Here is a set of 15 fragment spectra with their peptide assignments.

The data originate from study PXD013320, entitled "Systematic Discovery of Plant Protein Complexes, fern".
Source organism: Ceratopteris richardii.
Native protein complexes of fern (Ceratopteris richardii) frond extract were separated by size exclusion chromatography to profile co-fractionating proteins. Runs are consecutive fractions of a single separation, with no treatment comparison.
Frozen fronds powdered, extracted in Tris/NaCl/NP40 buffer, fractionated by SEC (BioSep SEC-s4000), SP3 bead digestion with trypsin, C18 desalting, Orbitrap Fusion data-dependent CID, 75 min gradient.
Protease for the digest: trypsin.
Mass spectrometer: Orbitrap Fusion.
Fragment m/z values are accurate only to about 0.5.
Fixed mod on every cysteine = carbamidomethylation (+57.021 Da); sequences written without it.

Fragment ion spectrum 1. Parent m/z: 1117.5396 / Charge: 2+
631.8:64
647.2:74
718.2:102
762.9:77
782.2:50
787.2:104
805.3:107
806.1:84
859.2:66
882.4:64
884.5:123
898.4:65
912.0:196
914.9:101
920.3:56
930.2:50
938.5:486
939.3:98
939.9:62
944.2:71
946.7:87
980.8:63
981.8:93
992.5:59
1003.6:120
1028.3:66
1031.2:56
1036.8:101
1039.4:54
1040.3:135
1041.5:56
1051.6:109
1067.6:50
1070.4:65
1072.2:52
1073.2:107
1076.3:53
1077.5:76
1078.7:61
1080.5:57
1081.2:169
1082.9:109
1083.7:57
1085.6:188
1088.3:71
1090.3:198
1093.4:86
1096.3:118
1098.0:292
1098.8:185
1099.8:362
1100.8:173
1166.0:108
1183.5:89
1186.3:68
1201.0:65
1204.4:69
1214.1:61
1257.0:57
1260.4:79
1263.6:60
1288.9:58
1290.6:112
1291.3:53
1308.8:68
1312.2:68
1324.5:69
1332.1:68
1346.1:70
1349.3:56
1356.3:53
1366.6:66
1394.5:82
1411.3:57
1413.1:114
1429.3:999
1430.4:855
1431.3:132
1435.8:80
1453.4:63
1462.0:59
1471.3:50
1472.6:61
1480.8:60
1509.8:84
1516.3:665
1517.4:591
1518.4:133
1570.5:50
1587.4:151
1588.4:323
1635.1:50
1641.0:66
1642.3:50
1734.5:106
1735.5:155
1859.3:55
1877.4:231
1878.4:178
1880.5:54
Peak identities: 1040.3 y9+; 1429.3 y12+ +PEY; 1516.3 y13+ +S; 1587.4 y14+ +A; 1734.5 y15+ +F; 980.8 y17++ +IL; 647.2 b6+; 718.2 b7+ +A; 805.3 b8+ +S; 1031.2 b10+ +PE; 1471.3 b13+ +YNY; 1877.4 b17+; 1186.3 y10-NH3+; 1411.3 y12-H2O+; 1570.5 y14-NH3+; 787.2 b8-H2O+; 1291.3 b12-NH3+; 1453.4 b13-H2O+; 1041.5 y9+ isotope; 1430.4 y12+ isotope; 1517.4 y13+ isotope; 1878.4 b17+ isotope
Proposed sequence: ADSILFASPEYNYSM(ox)TAPLK (near certain, 99%)

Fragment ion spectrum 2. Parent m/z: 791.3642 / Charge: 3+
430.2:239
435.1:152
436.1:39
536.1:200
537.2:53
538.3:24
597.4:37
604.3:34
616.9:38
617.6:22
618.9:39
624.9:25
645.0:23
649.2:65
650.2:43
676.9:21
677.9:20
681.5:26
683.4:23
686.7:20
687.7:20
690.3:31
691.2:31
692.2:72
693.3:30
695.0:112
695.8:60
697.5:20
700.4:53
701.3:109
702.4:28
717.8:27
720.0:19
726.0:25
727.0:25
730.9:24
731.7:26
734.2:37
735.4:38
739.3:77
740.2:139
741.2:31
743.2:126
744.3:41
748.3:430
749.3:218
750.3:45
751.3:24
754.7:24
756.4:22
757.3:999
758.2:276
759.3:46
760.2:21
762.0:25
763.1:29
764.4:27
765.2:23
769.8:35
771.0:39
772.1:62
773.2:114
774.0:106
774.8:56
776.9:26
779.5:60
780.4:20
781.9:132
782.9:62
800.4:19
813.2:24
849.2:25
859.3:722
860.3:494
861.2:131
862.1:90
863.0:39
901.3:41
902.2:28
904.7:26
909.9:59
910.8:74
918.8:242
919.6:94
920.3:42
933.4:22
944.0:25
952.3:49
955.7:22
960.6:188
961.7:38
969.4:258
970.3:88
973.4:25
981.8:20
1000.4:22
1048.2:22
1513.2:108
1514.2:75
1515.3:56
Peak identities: 435.1 y3+ +PYR; 536.1 y4+ +T; 649.2 y5+ +L; 859.3 y7+ +PL; 430.2 y7++; 773.2 y14++; 726.0 b7+; 1513.2 b15+; 757.3 b15++; 918.8 b18++ +PLL; 969.4 b19++ +T; 748.3 b15-H2O++; 960.6 b19-H2O++ or b19-NH3++; 436.1 y3+ isotope; 537.2 y4+ isotope; 860.3 y7+ isotope; 1514.2 b15+ isotope
Proposed sequence: NSHSGENTGDDDGNIPLLTPYR (very likely, 90%)

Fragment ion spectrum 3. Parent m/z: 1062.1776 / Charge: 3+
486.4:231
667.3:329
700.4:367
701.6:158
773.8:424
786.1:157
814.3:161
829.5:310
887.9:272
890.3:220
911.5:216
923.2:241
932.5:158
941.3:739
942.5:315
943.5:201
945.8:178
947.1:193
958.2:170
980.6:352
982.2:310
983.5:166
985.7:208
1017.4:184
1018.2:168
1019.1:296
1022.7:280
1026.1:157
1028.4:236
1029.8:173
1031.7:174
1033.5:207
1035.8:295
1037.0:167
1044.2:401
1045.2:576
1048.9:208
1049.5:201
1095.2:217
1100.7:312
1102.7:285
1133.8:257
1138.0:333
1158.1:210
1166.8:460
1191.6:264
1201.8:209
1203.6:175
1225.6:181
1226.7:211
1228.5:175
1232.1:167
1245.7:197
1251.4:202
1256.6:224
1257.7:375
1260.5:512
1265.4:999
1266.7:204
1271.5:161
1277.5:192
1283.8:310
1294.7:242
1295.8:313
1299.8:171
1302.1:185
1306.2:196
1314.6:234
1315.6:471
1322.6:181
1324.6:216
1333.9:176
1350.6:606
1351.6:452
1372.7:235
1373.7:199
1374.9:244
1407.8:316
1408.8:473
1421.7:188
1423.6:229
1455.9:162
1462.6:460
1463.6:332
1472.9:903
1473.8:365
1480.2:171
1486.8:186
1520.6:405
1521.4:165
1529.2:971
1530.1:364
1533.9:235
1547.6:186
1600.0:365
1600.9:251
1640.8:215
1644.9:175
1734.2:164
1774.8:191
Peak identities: 667.3 y5+; 1294.7 y11+; 1408.8 y12+ +N; 773.8 y13++ +H; 980.6 y16++ +WLD; 1265.4 y21++; 1350.6 y23++ +AV; 1407.8 y24++ +D; 486.4 b4+; 932.5 b24+++; 1462.6 b25++ +E; 982.2 y25+++ or y8+; 1166.8 y10+ or b20++
Proposed sequence: KIEDAVEQAIQWLDHNQLAEADEFEDK (near certain, 98%)

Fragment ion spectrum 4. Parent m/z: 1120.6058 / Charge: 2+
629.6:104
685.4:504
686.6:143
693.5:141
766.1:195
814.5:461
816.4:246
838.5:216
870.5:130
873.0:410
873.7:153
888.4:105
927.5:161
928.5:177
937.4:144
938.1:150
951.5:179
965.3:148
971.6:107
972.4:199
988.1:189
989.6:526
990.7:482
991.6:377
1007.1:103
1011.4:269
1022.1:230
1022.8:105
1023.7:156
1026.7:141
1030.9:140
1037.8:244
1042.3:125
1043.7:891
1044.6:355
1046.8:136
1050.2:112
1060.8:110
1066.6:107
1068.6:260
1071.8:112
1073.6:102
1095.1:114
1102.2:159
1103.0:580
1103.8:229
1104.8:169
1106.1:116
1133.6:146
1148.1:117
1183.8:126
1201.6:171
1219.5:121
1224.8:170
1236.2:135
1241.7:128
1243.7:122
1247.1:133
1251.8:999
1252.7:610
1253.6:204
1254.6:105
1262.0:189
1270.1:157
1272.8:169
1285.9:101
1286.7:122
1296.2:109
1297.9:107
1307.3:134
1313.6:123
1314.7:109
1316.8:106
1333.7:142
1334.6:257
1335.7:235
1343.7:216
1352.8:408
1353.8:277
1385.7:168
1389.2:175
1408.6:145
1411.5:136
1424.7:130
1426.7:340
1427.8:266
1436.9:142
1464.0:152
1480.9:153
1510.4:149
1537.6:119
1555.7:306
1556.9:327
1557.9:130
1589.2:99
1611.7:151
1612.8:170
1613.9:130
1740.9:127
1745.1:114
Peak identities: 685.4 y6+; 814.5 y7+ +E; 927.5 y8+ +I; 1026.7 y9+ +V; 1251.8 y11+ +PQ; 1352.8 y12+ +T; 1480.9 y13+ +Q; 1740.9 y15+ +EM; 888.4 b7+; 989.6 b8+ +T; 1313.6 b11+ +PQV; 1426.7 b12+ +I; 1555.7 b13+ +E; 870.5 b7-H2O+; 971.6 b8-H2O+; 972.4 b8-NH3+; 686.6 y6+ isotope; 1252.7 y11+ isotope; 1314.7 b11+ isotope; 1353.8 y12+ isotope; 1427.8 b12+ isotope; 1556.9 b13+ isotope
Proposed sequence: SLLWEMQTPQVIEPSLLQK (near certain, 99%)

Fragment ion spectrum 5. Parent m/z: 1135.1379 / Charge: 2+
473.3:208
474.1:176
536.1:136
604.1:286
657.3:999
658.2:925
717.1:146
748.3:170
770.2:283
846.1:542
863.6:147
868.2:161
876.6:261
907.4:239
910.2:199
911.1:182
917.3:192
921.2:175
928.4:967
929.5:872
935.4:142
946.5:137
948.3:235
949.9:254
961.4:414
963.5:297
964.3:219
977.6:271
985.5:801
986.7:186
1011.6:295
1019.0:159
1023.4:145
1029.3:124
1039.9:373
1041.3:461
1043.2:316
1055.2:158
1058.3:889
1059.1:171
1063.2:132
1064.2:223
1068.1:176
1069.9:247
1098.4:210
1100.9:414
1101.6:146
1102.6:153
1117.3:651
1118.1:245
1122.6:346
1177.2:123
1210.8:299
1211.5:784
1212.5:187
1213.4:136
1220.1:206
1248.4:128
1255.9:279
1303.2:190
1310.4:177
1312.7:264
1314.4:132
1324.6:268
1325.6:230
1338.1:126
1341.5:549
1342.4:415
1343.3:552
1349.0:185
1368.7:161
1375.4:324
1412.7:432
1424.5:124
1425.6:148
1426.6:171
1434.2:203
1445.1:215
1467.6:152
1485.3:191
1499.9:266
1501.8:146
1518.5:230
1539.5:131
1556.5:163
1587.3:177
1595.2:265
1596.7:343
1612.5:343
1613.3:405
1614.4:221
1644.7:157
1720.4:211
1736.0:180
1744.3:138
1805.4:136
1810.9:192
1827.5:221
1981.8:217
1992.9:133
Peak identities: 657.3 y6+; 770.2 y7+ +L; 928.4 y9+ +GT; 1041.3 y10+ +I; 1211.5 y12+ +GL; 1310.4 y13+ +V; 1424.5 y14+ +N; 717.1 b6+; 1058.3 b9+ +QNV; 1341.5 b12+ +GLI; 1612.5 b15+ +GTL; 1023.4 y10-H2O+; 1098.4 b10-NH3+; 1324.6 b12-NH3+; 1059.1 b9+ isotope; 1212.5 y12+ isotope; 1325.6 b12-NH3+ isotope; 1342.4 b12+ isotope; 1613.3 b15+ isotope
Proposed sequence: VTQLQFQNVGLIGTLPASLNR (very likely, 90%)

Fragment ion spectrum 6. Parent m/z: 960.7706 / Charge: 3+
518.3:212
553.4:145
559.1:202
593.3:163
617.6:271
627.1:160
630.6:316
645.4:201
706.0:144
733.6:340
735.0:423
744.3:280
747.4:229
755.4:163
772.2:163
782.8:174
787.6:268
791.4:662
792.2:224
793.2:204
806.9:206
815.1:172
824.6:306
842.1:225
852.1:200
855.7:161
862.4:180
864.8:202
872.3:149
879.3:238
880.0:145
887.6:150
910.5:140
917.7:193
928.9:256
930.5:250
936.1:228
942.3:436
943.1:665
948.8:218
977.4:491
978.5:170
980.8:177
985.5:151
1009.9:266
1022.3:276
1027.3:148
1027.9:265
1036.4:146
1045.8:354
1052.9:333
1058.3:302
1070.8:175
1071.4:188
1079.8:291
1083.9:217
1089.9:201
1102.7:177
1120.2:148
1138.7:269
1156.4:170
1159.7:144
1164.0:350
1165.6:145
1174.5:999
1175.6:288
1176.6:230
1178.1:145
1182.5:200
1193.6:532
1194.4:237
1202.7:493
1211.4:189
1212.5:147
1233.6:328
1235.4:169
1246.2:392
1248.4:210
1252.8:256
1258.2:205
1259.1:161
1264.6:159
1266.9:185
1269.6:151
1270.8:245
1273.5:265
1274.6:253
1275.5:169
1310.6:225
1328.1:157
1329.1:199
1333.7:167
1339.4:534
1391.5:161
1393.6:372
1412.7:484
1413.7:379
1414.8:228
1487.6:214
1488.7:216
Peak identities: 518.3 y6+; 791.4 y9+ +SSV; 862.4 y10+ +A; 977.4 y11+ +D; 1193.6 y13+ +SE; 824.6 y17++; 735.0 y22+++; 1202.7 y24++ +SN; 1246.2 y25++ +S; 1022.3 b10+; 1233.6 b12+ +PN; 1009.9 b19++; 1045.8 b20++ +A; 978.5 y11+ isotope; 1194.4 y13+ isotope
Proposed sequence: SSSQSSNTDKPNPEDLSEDASSVAAASAK (very likely, 90%)

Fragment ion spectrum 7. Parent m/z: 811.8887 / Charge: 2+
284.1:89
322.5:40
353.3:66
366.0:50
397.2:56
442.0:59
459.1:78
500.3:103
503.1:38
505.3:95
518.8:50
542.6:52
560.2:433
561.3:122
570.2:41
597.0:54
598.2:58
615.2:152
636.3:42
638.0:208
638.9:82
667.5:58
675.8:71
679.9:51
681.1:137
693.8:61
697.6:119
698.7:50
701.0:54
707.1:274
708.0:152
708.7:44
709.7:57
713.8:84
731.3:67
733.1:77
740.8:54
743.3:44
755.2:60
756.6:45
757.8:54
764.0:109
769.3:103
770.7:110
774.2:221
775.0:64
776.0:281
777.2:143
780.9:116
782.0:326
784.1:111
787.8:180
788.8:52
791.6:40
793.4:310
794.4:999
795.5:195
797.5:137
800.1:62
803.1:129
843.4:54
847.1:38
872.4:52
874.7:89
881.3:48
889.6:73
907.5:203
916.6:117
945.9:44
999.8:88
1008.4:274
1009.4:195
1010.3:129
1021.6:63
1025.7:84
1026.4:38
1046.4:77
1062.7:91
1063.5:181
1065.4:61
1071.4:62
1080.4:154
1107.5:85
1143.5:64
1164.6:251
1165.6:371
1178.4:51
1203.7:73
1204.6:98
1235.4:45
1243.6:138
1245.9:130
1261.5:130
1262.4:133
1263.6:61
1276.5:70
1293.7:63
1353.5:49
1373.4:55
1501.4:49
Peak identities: 560.2 y5+; 707.1 y6+ +M(ox); 907.5 y8+ +TV; 1008.4 y9+ +T; 1107.5 y10+ +V; 1164.6 y11+ +G; 459.1 b5+; 615.2 b7+ +GV; 916.6 b10+ +TTV; 1063.5 b11+ +M(ox); 1261.5 b13+ +PT; 442.0 b5-NH3+; 598.2 b7-NH3+; 1046.4 b11-NH3+; 1143.5 b12-NH3+; 1243.6 b13-H2O+; 803.1 prec-H2O++; 561.3 y5+ isotope; 708.0 y6+ isotope; 1009.4 y9+ isotope
Proposed sequence: DSAGQGVTTVM(ox)PTSQK (near certain, 99%)

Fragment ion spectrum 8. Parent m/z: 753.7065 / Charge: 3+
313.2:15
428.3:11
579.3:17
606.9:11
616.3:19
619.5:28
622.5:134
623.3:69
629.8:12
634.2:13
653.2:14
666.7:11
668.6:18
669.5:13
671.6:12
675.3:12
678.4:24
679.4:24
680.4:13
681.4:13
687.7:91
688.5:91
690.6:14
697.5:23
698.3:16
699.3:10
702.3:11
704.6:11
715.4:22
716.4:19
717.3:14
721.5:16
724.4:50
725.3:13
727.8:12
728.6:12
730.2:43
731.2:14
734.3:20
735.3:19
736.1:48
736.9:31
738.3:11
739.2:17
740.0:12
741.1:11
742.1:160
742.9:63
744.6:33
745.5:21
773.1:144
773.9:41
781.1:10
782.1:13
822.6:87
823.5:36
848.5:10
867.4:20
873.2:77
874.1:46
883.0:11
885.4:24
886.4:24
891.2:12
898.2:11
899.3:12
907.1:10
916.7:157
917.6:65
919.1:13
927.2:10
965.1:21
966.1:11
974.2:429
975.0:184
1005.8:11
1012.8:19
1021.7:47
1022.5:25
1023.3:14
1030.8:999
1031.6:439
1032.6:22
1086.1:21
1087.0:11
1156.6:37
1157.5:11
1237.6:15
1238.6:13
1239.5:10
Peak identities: 619.5 y11++; 744.6 y13++ +IH; 773.1 y14++ +G; 822.6 y15++ +V; 873.2 y16++ +T; 916.7 y17++ +S; 974.2 y18++ +D; 1030.8 y19++ +L; 715.4 b7+; 885.4 b9+ +GI; 965.1 y18-H2O++; 1021.7 y19-H2O++; 697.5 b7-H2O+; 867.4 b9-H2O+; 687.7 y12++ or y19+++
Proposed sequence: AQLDSTVGIHPSAAEEFVTMR (near certain, 99%)

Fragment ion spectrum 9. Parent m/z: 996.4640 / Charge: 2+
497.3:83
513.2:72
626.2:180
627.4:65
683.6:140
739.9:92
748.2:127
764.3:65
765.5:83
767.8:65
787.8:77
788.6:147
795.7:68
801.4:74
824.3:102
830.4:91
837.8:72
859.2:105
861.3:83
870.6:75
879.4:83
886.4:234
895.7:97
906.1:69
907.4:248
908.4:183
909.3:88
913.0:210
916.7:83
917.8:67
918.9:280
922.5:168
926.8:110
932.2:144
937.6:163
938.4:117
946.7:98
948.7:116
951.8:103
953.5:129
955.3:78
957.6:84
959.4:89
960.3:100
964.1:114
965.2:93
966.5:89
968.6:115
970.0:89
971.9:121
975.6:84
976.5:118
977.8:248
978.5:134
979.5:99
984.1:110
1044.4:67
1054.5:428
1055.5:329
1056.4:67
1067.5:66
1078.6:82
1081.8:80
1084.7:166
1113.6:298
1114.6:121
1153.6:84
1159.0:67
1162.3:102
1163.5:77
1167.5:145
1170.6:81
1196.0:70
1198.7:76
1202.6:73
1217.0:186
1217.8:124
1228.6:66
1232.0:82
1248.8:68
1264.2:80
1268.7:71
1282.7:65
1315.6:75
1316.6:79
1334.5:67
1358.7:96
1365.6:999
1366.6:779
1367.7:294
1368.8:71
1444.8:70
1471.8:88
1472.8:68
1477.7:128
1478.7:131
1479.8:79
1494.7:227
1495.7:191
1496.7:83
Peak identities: 830.4 y8+; 1113.6 y10+ +PW; 1228.6 y11+ +D; 1315.6 y12+ +S; 1444.8 y13+ +E; 764.3 b7+; 879.4 b8+ +D; 976.5 b9+ +P; 1162.3 b10+ +W; 1358.7 b12+ +PV; 1471.8 b13+ +I; 861.3 b8-H2O+; 1114.6 y10+ isotope; 1163.5 b10+ isotope; 1472.8 b13+ isotope
Proposed sequence: GDLDFESDPWPVISESAK (very likely, 90%); alternatively GYYIEPTIFGDVQDDMK with an M+1 precursor (long shot, 5%)

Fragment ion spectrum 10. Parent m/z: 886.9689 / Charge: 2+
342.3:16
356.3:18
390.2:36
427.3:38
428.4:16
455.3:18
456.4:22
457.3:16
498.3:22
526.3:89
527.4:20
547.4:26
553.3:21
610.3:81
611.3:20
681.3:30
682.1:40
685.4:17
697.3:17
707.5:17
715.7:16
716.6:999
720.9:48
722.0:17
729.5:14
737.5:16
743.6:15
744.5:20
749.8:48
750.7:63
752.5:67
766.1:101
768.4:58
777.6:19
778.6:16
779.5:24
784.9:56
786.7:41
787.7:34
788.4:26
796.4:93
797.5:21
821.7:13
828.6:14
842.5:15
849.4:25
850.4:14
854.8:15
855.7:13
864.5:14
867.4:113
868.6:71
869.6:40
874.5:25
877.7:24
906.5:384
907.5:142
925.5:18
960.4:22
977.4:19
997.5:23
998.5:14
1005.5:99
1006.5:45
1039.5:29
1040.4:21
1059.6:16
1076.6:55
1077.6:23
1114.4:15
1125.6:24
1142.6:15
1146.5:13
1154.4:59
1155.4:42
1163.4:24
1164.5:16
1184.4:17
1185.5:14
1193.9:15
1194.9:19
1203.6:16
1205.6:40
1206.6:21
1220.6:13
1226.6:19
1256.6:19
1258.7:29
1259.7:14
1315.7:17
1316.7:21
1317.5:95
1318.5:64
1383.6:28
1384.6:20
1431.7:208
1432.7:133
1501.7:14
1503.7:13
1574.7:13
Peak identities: 547.4 y5+; 906.5 y8+ +PYV; 1005.5 y9+ +V; 1076.6 y10+ +A; 1205.6 y11+ +E; 1431.7 y13+ +PE; 716.6 y13++; 766.1 y14++ +V; 768.4 b7+; 867.4 b8+ +V; 1316.7 y12-H2O+; 1317.5 y12-NH3+; 849.4 b8-H2O+; 850.4 b8-H2O+ isotope; 868.6 b8+ isotope; 907.5 y8+ isotope; 1006.5 y9+ isotope; 1077.6 y10+ isotope; 1206.6 y11+ isotope; 1318.5 y12-NH3+ isotope; 1432.7 y13+ isotope
Proposed sequence: ELVPEEAVPYVGETLK (very likely, 90%)

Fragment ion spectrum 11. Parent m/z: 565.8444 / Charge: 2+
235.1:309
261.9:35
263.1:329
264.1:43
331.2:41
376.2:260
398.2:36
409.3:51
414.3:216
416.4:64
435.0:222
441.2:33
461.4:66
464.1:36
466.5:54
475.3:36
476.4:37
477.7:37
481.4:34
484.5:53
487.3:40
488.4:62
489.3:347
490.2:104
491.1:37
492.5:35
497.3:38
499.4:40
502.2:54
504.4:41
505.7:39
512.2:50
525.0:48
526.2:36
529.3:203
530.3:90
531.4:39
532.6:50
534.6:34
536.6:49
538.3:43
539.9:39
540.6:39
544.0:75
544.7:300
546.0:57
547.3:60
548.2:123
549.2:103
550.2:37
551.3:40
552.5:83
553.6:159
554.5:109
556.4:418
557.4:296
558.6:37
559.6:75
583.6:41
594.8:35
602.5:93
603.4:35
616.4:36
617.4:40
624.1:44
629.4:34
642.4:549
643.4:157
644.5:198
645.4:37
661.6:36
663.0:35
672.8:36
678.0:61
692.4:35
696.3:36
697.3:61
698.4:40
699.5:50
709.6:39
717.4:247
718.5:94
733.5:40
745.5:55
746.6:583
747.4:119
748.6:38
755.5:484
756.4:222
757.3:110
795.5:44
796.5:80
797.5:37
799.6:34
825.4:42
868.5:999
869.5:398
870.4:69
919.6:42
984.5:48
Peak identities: 414.3 y4+; 529.3 y5+ +D; 642.4 y6+ +I; 755.5 y7+ +I; 868.5 y8+ +I; 435.0 y8++; 263.1 b2+ +YV; 376.2 b3+ +I; 489.3 b4+ +I; 602.5 b5+ +I; 717.4 b6+ +D; 984.5 b9+ +PGI; 796.5 b7-H2O+; 235.1 a2+; 461.4 a4+; 556.4 prec-H2O++; 490.2 b4+ isotope; 530.3 y5+ isotope; 603.4 b5+ isotope; 643.4 y6+ isotope; 718.5 b6+ isotope; 756.4 y7+ isotope; 797.5 b7-H2O+ isotope; 869.5 y8+ isotope
Proposed sequence: YVIIIDPGIK (near certain, 99%)

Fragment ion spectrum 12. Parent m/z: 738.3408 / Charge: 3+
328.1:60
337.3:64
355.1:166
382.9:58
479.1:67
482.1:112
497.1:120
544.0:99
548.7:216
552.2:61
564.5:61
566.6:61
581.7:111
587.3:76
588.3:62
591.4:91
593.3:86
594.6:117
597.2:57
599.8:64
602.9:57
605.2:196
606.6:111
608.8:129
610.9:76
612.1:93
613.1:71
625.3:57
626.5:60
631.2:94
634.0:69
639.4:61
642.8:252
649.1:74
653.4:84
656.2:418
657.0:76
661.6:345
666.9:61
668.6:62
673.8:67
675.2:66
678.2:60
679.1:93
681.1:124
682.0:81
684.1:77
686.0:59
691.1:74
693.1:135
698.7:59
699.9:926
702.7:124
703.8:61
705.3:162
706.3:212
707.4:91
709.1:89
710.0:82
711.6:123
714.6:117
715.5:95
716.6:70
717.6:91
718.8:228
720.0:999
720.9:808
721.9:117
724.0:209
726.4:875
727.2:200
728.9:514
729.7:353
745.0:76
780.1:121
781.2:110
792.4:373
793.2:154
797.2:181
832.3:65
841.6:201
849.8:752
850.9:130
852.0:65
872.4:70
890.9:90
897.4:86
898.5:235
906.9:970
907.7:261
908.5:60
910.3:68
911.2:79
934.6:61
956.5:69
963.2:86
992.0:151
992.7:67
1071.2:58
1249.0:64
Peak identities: 482.1 y4+; 548.7 y10++; 656.2 y12++ +TN; 699.9 y13++ +S; 792.4 y15++ +NA; 849.8 y16++ +D; 906.9 y17++ +N; 992.0 y19++ +GL; 594.6 b12++; 726.4 y14-H2O++ or b7-H2O+
Proposed sequence: ETGLNDNASTNADEADIHVAR (near certain, 99%)

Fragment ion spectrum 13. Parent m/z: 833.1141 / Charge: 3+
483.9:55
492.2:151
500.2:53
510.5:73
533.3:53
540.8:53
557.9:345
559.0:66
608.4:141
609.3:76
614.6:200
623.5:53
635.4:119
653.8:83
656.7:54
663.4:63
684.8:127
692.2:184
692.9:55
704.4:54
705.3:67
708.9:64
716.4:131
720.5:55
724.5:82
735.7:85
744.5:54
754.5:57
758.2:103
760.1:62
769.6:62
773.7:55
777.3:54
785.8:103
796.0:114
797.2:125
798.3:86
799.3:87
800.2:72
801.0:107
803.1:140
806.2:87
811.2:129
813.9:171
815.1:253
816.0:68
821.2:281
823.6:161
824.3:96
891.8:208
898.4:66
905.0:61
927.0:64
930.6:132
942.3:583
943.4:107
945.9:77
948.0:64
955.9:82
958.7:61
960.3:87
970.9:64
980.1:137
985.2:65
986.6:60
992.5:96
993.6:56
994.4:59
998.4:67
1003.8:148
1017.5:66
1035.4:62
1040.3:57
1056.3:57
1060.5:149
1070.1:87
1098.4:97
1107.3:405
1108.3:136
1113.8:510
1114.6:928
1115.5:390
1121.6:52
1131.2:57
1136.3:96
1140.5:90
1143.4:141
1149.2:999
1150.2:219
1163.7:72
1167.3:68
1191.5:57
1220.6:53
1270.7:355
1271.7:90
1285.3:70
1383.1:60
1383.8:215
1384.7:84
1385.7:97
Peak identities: 492.2 y4+; 720.5 y6+ +DL; 930.6 y8+ +PI; 1017.5 y9+ +S; 1114.6 y10+ +P; 557.9 y10++; 614.6 y11++ +L; 803.1 y14++ +VDY; 1107.3 y20++; 608.4 b6+; 1270.7 b12+; 1383.8 b13+ +L; 1003.8 b19++; 1115.5 y10+ isotope; 1271.7 b12+ isotope; 1384.7 b13+ isotope
Proposed sequence: GVQPLLDAVVDYLPSPIDLPTM(ox)K (near certain, 99%)

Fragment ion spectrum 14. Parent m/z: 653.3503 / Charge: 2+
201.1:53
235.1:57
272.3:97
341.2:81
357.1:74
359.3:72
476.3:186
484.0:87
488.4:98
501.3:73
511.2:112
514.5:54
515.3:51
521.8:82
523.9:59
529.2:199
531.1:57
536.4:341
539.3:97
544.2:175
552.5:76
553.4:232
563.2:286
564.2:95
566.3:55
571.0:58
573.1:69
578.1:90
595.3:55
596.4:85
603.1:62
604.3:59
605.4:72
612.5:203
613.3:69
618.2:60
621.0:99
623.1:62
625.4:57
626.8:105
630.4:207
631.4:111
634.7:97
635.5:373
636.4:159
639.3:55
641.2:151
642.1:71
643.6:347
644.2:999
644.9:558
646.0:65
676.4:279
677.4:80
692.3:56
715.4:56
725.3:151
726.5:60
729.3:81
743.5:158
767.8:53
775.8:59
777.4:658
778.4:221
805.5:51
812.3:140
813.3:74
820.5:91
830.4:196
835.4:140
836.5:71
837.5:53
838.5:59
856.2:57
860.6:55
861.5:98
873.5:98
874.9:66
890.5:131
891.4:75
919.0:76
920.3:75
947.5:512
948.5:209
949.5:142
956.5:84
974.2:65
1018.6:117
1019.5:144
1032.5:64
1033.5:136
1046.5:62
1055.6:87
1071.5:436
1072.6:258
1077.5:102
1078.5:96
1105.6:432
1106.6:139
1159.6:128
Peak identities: 476.3 y4+; 563.2 y5+ +S; 676.4 y6+ +L; 777.4 y7+ +T; 890.5 y8+ +L; 947.5 y9+ +G; 1018.6 y10+ +A; 1105.6 y11+ +S; 553.4 y11++; 201.1 b2+ +AE; 359.3 b4+ +SA; 529.2 b6+ +GL; 630.4 b7+ +T; 743.5 b8+ +L; 830.4 b9+ +S; 1159.6 b12+ +SIE; 873.5 y8-NH3+; 341.2 b4-H2O+; 511.2 b6-H2O+; 725.3 b8-H2O+; 812.3 b9-H2O+; 715.4 a8+; 644.2 prec-H2O++; 564.2 y5+ isotope; 631.4 b7+ isotope; 677.4 y6+ isotope; 726.5 b8-H2O+ isotope; 778.4 y7+ isotope; 813.3 b9-H2O+ isotope; 891.4 y8+ isotope; 948.5 y9+ isotope; 1106.6 y11+ isotope
Proposed sequence: AESAGLTLSSIEK (near certain, 99%)

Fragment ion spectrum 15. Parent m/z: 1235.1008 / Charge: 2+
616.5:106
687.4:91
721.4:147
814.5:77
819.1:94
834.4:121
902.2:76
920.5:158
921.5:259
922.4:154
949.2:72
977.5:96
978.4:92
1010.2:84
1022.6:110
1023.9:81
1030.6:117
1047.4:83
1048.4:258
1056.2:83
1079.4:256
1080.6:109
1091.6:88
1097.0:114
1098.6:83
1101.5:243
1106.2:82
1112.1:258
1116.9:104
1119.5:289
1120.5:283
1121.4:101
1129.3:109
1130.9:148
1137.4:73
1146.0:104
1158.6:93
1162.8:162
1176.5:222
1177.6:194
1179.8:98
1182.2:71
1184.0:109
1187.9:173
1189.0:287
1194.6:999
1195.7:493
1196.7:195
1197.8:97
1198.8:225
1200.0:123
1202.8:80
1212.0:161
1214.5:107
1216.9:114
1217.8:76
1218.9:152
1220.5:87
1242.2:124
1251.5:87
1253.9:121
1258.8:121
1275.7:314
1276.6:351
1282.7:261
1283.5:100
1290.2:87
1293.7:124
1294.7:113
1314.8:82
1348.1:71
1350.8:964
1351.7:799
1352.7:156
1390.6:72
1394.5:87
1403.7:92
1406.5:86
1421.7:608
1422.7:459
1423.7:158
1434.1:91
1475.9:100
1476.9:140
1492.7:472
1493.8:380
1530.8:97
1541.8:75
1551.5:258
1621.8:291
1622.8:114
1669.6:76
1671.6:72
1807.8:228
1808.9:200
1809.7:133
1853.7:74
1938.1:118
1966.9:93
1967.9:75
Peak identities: 687.4 y6+; 834.4 y7+ +F; 921.5 y8+ +S; 1022.6 y9+ +T; 1079.4 y10+ +G; 1194.6 y11+ +D; 1293.7 y12+ +V; 1350.8 y13+ +G; 1421.7 y14+ +A; 1492.7 y15+ +A; 1621.8 y16+ +E; 1807.8 y17+ +W; 1112.1 y21++; 977.5 b8+; 1048.4 b9+ +A; 1119.5 b10+ +A; 1176.5 b11+ +G; 1275.7 b12+ +V; 1390.6 b13+ +D; 1853.7 b18+; 1966.9 b19+ +L; 1276.6 y12-NH3+; 1403.7 y14-H2O+; 1101.5 b10-H2O+; 1158.6 b11-H2O+; 1091.6 a10+; 922.4 y8+ isotope; 1080.6 y10+ isotope; 1195.7 y11+ isotope; 1294.7 y12+ isotope; 1351.7 y13+ isotope; 1422.7 y14+ isotope; 1493.8 y15+ isotope; 1622.8 y16+ isotope; 1808.9 y17+ isotope; 1967.9 b19+ isotope
Proposed sequence: VFSQAEWEAAGVDGTSFALQDLK (near certain, 99%)